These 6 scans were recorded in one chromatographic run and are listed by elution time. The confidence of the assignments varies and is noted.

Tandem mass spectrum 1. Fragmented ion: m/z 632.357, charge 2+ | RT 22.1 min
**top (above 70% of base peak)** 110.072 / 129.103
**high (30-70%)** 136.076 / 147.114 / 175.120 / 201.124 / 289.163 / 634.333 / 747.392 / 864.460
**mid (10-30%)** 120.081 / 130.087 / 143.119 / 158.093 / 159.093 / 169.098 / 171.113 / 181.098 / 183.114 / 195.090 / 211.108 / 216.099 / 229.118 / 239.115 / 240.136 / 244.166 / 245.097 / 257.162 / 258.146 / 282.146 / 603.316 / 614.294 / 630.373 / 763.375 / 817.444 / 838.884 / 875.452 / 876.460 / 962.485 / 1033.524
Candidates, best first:
  HTGQPIEIIQK (0.98)
Fragment ions:
147.114,y1
239.115,b2
634.333,b6
763.375,b7
876.460,b8
129.103,y1-H2O
130.087,y1-NH3
257.162,y2-H2O
258.146,y2-NH3
110.072,imm H
Further peaks fit a co-eluting peptide: EVASGAPDSLTSK, charge 2, m/z 631.32; its peaks: b2 229.118, y7 747.392, y9 875.452, y10 962.485, y11 1033.524

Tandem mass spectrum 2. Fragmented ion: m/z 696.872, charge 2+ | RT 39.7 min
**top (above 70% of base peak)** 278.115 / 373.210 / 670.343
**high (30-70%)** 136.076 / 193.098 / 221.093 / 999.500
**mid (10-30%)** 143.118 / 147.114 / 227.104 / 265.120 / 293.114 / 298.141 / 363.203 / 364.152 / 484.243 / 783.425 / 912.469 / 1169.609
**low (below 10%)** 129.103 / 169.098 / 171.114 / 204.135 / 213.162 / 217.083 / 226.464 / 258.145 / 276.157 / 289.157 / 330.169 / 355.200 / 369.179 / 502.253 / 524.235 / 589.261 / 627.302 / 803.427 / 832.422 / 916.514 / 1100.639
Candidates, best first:
  YEALLENGTVVGK (0.90)
Fragment ions:
147.114,y1
204.135,y2
803.427,y8
916.514,y9
1100.639,y11
293.114,b2
364.152,b3
129.103,y1-H2O
265.120,a2
136.076,imm Y
Further peaks fit a co-eluting peptide: GYGLSELPAEPEK, charge 2, m/z 695.35; its peaks: b2 221.093, y2 276.157, b3 278.115, y3 373.210, y4 502.253, y6 670.343, y7 783.425, y8 912.469, y9 999.500, y11 1169.609

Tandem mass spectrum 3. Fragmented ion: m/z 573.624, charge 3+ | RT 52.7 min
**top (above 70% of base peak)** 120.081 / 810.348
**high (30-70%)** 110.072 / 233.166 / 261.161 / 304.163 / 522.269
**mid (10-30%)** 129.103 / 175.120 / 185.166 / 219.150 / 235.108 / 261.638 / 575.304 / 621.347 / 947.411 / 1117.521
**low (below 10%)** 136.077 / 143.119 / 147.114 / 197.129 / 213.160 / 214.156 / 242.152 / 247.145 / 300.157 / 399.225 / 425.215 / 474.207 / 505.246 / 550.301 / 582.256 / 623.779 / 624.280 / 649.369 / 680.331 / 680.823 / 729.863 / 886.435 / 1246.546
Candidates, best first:
  IFVIEGLHPMYDER (0.99)
Fragment ions:
175.120,y1
304.163,y2
582.256,y4
810.348,y6
947.411,y7
474.207,y7++
1117.521,y9
1246.546,y10
623.779,y10++
680.331,y11++
729.863,y12++
261.161,b2
233.166,a2
185.166,int. VI-CO
213.160,int. VI
219.150,int. FV-CO
247.145,int. FV
300.157,int. IEG
399.225,int. VIEG
110.072,imm H
120.081,imm F
136.077,imm Y
624.280,y10++ iso1

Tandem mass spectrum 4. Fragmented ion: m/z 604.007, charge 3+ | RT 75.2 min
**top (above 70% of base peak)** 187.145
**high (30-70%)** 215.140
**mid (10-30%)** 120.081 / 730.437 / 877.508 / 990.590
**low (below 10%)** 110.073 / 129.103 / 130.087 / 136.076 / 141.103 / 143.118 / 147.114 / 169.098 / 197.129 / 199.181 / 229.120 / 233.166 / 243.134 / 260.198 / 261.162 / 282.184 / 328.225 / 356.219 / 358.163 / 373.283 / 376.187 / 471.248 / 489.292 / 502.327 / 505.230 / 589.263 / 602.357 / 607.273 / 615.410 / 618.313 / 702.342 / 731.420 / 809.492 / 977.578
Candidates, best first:
  QLSDYIIPALVEALHK (0.90)
Fragment ions:
147.114,y1
809.492,y7
977.578,y9
489.292,y9++
607.273,b5
129.103,y1-H2O
130.087,y1-NH3
589.263,b5-H2O
702.342,b6-H2O
110.073,imm H
136.076,imm Y
Further peaks fit a co-eluting peptide: TLLFDIELLK, charge 2, m/z 602.86; its peaks: b2 215.140, y2 260.198, b3 328.225, y3 373.283, y4 502.327, y5 615.410, y6 730.437, y7 877.508, y8 990.590

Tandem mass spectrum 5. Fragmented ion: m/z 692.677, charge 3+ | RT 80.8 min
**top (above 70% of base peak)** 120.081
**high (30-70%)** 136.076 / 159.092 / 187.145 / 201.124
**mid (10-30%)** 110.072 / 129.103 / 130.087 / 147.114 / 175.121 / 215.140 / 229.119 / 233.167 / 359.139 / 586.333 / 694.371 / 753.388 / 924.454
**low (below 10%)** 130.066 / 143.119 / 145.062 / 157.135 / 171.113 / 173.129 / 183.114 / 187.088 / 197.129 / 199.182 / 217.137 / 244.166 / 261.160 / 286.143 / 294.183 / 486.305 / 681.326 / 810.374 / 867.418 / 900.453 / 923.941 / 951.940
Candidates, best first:
  TISMISIVDDTFDAYGTVK (0.60)
Fragment ions:
147.114,y1
753.388,y7
900.453,y8
215.140,b2
129.103,y1-H2O
130.087,y1-NH3
197.129,b2-H2O
187.145,a2
120.081,imm F
136.076,imm Y

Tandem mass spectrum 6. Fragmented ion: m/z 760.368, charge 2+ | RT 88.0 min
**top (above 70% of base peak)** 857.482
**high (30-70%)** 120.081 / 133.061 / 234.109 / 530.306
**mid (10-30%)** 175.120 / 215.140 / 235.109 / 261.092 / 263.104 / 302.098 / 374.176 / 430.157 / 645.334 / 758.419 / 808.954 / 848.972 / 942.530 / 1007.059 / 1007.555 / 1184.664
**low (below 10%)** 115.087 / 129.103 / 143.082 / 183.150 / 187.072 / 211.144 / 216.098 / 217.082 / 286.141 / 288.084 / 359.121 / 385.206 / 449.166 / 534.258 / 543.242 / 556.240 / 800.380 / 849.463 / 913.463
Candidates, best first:
  AADGDIVSAIMELTN (0.70)
  AADGDIVSAIMEITN (0.30)
The I/L forms fit the peaks equally well.
Fragment ions, assuming the first:
133.061,y1
234.109,y2
143.082,b2
430.157,b5
543.242,b6
800.380,b9
913.463,b10
216.098,y2-H2O
217.082,y2-NH3
115.087,a2
286.141,int. GDI
288.084,int. DGD
359.121,int. ADGD
374.176,int. IME
385.206,int. GDIV

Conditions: The protein sample was treated with trypsin for digestion. The technique used to fragment the peptides was HCD.